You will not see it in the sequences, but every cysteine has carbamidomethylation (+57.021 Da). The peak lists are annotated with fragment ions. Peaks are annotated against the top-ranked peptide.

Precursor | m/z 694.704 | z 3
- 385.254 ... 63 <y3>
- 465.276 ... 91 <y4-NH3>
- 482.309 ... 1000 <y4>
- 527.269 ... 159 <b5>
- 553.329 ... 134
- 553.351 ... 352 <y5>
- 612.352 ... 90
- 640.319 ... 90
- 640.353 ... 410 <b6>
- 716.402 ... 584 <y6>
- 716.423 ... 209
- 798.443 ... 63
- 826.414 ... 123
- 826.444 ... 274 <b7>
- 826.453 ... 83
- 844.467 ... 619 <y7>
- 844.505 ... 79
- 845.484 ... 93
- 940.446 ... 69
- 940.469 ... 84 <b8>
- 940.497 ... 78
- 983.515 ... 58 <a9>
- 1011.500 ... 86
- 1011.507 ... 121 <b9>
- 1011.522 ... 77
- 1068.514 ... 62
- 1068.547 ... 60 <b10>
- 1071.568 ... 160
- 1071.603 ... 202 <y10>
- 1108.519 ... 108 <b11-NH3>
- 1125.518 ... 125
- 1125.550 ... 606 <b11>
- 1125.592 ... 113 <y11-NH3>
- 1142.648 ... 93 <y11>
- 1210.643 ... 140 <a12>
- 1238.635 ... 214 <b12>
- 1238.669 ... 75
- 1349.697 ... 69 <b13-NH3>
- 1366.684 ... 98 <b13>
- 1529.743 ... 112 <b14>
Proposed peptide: RGQNALWNAGGIQYAPPIR
Estimated probability: 99%
Monoisotopic mass: 2081.0919 Da
Intensity explained: 77%
Cleavages seen: 12 of 18
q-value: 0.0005
Order not fixed by the main ion series: R1-A5, P17-R19

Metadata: Organism: Pseudomonas syringae. Secretome of Pseudomonas syringae pv. actinidiae biovar 3 was compared after 24 h in hrp-inducing minimal medium with or without kiwifruit or tomato leaf extract. The study asks how plant signals and temperature affect type III secretion and protein secretion. The sample: material: culture supernatant (secretome); medium: hrp-inducing minimal medium (HIM). The enzyme used for digestion was trypsin. Instrument = TripleTOF 5600.